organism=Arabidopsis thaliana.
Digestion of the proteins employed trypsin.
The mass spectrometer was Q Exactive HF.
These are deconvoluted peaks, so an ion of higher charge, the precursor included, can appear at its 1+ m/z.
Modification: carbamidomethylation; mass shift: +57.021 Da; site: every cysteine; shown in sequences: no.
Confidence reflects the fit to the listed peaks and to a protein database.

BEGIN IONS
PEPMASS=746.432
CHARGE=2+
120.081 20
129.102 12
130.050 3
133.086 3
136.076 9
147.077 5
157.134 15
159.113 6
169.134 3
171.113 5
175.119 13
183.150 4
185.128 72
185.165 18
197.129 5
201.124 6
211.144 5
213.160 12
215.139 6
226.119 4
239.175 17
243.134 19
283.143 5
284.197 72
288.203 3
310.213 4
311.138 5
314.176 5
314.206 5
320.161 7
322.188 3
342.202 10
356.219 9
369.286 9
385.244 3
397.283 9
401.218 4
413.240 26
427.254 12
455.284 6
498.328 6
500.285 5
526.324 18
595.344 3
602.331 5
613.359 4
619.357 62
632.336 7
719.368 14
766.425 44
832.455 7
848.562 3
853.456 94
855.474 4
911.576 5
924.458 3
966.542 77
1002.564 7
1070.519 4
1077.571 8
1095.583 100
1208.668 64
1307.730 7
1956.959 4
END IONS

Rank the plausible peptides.
IAVIELSFPSLFR [0.99]

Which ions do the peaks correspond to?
[(1095.58, "y9"), (853.46, "y7"), (966.54, "y8"), (185.13, "b2"), (284.20, "b3"), (1208.67, "y10"), (619.36, "y5"), (766.43, "y6"), (413.24, "internal AVIE"), (120.08, "immonium F"), (243.13, "internal IE"), (526.32, "b5"), (185.17, "internal VI-CO"), (157.13, "a2"), (175.12, "y1"), (213.16, "internal VI"), (342.20, "internal VIE"), (369.29, "a4"), (356.22, "internal IEL"), (397.28, "b4"), (1077.57, "y9-H2O"), (1307.73, "y11"), (201.12, "internal LS"), (455.28, "internal VIEL"), (215.14, "internal IE-CO"), (498.33, "a5"), (602.33, "y5-NH3"), (171.11, "internal AV"), (322.19, "y2")]